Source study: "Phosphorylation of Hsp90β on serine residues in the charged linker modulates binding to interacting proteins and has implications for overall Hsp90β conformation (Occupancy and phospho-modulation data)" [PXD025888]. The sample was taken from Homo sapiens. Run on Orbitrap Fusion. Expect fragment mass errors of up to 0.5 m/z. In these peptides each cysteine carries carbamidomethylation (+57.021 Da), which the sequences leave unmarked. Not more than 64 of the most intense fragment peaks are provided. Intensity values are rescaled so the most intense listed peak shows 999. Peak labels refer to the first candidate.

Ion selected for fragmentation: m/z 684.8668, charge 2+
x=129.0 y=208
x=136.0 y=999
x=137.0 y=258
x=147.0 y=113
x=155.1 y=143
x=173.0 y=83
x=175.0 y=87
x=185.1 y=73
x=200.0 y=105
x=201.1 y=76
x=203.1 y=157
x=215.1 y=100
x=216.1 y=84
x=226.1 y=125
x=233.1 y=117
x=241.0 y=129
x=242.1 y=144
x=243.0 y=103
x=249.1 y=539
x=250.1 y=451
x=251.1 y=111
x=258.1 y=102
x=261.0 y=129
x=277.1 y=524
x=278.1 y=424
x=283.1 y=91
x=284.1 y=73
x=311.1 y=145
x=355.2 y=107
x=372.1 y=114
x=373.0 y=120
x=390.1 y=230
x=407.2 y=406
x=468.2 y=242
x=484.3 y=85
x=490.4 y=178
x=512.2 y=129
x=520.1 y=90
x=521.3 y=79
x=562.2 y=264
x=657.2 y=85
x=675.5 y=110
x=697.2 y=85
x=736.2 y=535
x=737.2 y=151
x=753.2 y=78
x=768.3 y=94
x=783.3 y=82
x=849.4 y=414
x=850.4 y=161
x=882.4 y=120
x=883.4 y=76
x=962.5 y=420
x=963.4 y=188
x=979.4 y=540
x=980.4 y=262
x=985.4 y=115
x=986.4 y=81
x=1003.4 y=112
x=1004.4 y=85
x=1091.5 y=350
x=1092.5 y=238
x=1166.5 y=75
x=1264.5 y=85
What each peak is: 155.1 y1; 242.1 y2; 468.2 y4; 697.2 y6; 768.3 y7; 882.4 y8; 979.4 y9; 490.4 y9++; 1092.5 y10; 277.1 b2; 390.1 b3; 372.1 b3-H2O; 249.1 a2; 980.4 y9 isotope
Proposed peptide: YLIPNATQPESK[+8.0142] (confidence 99%)
Mods: a heavy SILAC label on K12 | Elemental formula: C55[13C]6H97N13[15N]2O20 | Calculated mass: 1367.7176 Da | Intensity explained: 28% | Cleavages seen: 8 of 11 | From protein: 14-3-3 protein beta/alpha (YWHAB, P31946) | Organism: Homo sapiens